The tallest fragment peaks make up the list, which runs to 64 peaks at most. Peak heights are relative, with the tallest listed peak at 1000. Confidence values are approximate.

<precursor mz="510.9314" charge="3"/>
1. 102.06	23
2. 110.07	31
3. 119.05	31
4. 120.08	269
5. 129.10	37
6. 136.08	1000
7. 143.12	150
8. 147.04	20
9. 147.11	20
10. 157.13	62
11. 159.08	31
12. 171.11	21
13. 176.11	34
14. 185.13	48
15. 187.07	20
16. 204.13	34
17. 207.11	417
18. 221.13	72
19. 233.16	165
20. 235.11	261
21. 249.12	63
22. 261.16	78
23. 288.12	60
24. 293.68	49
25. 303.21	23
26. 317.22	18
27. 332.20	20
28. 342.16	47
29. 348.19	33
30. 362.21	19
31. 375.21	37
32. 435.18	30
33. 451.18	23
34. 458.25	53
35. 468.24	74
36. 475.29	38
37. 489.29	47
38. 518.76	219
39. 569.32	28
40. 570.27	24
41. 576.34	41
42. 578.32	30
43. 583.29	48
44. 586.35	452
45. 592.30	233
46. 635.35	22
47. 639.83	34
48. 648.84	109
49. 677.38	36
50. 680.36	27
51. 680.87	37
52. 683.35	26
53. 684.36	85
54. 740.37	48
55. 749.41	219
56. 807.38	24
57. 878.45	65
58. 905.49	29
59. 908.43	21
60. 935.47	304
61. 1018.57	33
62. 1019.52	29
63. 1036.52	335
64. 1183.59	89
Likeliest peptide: YALFTGEYPWRK (very high)
Modified residues: none
Monoisotopic mass: 1529.7667 Da
Share of listed intensity explained: 85%
Cleavages seen: 11 of 11
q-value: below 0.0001
From protein: Sulfatase (Amuc_0121, B2ULS2)
Taxon: Akkermansia muciniphila
Precursor neutral mass: 1529.772 Da
Explained peaks:
147.11 → y1
303.21 → y2
489.29 → y3
586.35 → y4
293.68 → y4^2
749.41 → y5
375.21 → y5^2
878.45 → y6
935.47 → y7
468.24 → y7^2
1036.52 → y8
518.76 → y8^2
1183.59 → y9
592.30 → y9^2
648.84 → y10^2
684.36 → y11^2
235.11 → b2
348.19 → b3
129.10 → y1-H2O
569.32 → y4-NH3
583.29 → y9-H2O^2
639.83 → y10-H2O^2
207.11 → a2
157.13 → AL-CO internal
159.08 → TG internal
185.13 → AL internal
187.07 → GE internal
221.13 → FT-CO internal
233.16 → LF-CO internal
249.12 → FT internal
261.16 → LF internal
288.12 → TGE internal
332.20 → ALF internal
362.21 → LFT internal
451.18 → TGEY internal
102.06 → imm. E
120.08 → imm. F
136.08 → imm. Y
Probably mixed in: GLFGHIDITTGTLGK (3+), giving b2 171.11, y2 204.13, y3 317.22, y5 475.29, y6 576.34, y7 677.38, b7 740.37, y9 905.49

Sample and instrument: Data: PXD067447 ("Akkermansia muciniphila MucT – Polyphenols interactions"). organism=Akkermansia muciniphila ATCC BAA-835. Sample details: strain: MucT (ATCC BAA-835); material: cells; medium: basal medium; treatment: vehicle control; time: 12 h. Digested with trypsin. Fragment spectra were generated by HCD and measured on Orbitrap Exploris 480.